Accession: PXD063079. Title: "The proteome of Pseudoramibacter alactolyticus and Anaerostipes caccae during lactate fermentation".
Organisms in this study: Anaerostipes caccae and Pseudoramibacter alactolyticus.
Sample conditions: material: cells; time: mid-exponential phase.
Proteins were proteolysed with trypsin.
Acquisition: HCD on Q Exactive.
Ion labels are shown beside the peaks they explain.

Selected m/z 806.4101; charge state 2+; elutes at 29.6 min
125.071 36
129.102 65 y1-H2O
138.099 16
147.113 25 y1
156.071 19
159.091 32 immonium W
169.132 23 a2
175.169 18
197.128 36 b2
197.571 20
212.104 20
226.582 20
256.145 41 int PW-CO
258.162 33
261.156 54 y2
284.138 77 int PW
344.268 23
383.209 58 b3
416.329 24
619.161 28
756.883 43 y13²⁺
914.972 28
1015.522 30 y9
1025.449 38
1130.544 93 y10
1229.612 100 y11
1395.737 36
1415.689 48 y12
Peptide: VPWVDDQGQVQVNK (confidence 0.99)
Modified residues: none | Precursor error: +0.2 ppm | Matched intensity: 67% | Backbone bonds with an ion: 7 of 13 | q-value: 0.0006 | Source protein: Glutamate dehydrogenase (HMP0721_0785, E6MFM4) | Location: 63-76 | Taxon: Pseudoramibacter alactolyticus | Neutral mass: 1610.806 Da | Residues whose order the peaks leave open: D6-V12